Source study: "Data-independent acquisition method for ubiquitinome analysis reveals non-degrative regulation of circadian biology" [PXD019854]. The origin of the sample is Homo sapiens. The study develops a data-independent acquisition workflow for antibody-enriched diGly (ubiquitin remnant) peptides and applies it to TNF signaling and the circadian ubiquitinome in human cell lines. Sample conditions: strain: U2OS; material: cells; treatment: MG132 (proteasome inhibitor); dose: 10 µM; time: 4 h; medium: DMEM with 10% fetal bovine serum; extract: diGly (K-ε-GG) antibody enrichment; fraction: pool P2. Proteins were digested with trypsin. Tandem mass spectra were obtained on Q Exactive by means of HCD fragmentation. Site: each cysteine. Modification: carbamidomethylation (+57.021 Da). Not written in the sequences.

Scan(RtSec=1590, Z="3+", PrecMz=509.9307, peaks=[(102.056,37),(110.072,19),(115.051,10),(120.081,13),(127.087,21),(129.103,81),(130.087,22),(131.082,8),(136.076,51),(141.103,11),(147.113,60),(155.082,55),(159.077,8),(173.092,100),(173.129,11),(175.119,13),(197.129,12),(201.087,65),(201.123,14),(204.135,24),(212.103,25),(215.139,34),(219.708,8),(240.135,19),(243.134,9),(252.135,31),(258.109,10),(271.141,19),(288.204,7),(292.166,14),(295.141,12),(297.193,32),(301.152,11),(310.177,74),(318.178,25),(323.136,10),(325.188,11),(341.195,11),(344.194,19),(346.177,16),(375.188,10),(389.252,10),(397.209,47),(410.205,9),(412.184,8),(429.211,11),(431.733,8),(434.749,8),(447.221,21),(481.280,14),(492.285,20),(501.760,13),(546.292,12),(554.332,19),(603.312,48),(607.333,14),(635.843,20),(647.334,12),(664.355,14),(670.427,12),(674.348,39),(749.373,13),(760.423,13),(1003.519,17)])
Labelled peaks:
y1+ 147.113
y2+ 204.135
y3+ 318.178
y4+ 447.221
y5+ 546.292
y6+ 603.312
y7+ 674.348
y9+ 1003.519
y12++ 635.843
y13++ 664.355
b2+ 201.087
b3+ 258.109
b5+ 412.184
y1-H2O+ 129.103
y1-NH3+ 130.087
y3-NH3+ 301.152
y4-H2O+ 429.211
a2+ 173.092
int(GPG) 212.103
int(GPGL) 325.188
imm(E) 102.056
Peptide: AEGPGLSK(gg)AGVENGK
Conf.: confident, 99%
Competing matches: none in contention
Modified residues: a diglycine remnant of ubiquitin on K8
Chemical formula: C63H106N20O24
Precursor mass error: +0.9 ppm
Share of listed intensity explained: 46%
Bond coverage: 11 of 14
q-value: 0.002
Protein: Filamin-B (FLNB, O75369)
Residues: 850-864
Order not shown by the fragments: A1-E2, P4-G5, S7-K8